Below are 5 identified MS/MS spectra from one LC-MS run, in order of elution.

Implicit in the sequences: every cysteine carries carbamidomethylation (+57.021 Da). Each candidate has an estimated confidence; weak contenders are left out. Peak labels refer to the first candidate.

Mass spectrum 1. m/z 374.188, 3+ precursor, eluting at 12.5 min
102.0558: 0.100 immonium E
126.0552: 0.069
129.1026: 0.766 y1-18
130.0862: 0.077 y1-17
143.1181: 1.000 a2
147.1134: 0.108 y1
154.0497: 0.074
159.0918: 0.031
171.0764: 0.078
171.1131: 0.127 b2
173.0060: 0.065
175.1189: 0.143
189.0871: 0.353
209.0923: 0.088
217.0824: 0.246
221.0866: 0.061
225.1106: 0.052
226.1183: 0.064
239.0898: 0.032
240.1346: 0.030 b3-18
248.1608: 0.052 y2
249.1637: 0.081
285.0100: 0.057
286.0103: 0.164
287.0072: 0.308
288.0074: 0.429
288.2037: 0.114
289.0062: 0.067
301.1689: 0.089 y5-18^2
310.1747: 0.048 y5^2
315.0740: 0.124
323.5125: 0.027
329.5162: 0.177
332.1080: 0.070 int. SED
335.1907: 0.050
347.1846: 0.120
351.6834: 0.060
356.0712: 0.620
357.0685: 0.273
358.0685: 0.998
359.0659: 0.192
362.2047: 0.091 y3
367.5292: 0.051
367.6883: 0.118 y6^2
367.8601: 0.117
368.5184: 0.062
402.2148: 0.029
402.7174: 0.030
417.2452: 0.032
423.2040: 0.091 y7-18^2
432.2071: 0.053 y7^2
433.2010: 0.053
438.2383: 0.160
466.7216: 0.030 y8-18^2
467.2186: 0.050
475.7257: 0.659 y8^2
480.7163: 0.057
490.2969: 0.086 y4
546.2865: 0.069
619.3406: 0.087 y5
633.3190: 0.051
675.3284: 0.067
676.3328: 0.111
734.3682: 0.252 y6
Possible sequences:
- GLSEDEKNTK | 0.99

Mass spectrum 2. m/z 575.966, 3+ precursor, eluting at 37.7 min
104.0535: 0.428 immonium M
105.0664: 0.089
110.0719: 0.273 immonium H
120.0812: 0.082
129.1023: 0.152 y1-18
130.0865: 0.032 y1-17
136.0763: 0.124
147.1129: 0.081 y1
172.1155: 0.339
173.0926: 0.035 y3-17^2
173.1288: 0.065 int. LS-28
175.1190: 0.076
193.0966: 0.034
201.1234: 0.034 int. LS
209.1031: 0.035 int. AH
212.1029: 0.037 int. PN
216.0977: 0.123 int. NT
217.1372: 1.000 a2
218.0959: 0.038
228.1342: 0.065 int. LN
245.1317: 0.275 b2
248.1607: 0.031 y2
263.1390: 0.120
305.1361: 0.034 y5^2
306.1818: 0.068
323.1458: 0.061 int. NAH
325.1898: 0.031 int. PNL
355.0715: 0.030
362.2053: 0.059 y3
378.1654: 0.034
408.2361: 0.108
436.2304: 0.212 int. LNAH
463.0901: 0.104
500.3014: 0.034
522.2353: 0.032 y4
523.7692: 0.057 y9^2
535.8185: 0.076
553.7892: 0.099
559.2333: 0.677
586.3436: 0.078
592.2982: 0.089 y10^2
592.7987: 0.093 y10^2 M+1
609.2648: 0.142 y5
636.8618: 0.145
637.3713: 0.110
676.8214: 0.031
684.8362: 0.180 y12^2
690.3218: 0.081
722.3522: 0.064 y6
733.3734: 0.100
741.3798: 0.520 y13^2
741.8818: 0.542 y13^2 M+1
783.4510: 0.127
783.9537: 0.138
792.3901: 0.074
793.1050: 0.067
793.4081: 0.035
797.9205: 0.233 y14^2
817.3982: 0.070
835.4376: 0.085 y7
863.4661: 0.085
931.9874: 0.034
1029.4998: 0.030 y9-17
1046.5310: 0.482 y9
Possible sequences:
- MLLNAHPNLLSCNTK | 0.99

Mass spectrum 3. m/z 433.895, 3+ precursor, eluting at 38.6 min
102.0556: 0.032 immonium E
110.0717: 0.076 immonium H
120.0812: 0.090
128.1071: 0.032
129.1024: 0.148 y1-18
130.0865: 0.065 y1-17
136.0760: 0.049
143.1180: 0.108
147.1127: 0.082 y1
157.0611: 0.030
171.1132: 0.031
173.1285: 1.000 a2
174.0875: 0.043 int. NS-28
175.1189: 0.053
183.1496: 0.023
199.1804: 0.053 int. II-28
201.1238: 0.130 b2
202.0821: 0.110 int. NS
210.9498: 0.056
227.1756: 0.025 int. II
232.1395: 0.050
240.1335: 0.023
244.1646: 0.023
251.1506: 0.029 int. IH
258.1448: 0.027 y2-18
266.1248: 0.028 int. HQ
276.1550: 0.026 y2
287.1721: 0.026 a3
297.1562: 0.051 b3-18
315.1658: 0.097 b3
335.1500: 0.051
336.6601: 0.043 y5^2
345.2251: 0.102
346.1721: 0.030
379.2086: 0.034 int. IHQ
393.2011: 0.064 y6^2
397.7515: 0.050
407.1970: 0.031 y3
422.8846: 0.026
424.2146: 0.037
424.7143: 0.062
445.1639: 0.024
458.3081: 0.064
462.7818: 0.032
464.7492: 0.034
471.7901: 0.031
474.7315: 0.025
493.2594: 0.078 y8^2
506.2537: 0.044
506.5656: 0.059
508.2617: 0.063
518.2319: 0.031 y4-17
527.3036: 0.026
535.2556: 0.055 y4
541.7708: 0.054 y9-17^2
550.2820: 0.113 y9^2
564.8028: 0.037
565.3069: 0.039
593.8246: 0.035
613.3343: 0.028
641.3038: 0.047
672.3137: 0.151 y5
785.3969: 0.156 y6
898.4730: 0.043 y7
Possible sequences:
- SLNSIIHQMEK | 0.99

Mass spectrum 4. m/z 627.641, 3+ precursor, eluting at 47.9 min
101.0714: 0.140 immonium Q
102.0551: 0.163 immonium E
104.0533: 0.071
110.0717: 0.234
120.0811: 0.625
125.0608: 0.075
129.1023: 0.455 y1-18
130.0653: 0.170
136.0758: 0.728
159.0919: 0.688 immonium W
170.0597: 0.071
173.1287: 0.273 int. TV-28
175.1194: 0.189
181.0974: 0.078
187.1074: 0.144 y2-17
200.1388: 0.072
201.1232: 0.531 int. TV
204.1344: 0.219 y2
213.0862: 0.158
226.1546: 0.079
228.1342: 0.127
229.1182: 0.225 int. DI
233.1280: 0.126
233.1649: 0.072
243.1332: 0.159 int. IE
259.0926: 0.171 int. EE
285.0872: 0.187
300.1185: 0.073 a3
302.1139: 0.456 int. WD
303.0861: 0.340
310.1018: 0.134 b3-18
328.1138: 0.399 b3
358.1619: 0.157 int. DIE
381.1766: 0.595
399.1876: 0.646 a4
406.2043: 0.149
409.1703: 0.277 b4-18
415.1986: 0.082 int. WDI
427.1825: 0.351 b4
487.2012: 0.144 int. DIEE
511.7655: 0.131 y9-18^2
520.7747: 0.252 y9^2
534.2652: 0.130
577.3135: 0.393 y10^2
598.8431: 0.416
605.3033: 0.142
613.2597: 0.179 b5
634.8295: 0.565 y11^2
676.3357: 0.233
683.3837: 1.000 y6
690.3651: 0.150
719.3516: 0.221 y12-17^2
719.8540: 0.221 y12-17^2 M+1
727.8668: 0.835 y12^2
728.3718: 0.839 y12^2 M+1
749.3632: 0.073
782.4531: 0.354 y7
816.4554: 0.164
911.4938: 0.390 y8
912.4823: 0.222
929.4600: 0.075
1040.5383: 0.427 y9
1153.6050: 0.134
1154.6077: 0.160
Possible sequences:
- (-17.03)-QDTVWDIEEVPRPEGK | 0.99

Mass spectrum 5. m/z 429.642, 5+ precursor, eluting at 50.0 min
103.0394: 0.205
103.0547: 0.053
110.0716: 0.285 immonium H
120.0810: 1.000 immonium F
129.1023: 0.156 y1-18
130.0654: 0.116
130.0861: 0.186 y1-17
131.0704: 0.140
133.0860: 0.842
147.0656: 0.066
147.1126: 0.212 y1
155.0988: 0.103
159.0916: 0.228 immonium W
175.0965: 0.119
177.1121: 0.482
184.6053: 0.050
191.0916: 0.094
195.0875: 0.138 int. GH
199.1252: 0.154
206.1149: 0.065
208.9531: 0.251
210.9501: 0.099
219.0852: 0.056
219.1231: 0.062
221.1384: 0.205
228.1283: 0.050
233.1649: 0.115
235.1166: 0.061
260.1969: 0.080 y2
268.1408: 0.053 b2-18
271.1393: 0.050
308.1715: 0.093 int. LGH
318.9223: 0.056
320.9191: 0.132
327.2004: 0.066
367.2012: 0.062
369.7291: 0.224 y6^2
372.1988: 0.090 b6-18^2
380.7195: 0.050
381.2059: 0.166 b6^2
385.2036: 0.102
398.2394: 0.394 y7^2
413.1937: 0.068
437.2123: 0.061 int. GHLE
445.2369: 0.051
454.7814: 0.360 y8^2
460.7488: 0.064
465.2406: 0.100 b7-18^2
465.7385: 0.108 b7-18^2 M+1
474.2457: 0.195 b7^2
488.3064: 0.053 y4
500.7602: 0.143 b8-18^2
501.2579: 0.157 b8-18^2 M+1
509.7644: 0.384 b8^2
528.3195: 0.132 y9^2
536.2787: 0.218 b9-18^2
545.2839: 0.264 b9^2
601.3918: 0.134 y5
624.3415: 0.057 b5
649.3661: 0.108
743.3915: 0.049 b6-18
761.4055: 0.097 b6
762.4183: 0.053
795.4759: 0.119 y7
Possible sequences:
- ERQPLHWAAFLGHLEVLK | 0.99

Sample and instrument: Taxon: Homo sapiens. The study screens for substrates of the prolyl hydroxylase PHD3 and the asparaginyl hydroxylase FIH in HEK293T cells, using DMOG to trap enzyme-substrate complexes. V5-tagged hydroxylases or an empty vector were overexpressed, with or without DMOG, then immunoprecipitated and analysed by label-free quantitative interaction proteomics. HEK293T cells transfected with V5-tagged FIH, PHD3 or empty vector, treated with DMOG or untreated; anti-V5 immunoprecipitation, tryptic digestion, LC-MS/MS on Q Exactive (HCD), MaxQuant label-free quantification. The peptides result from digestion with trypsin. Fragment ions were generated by HCD.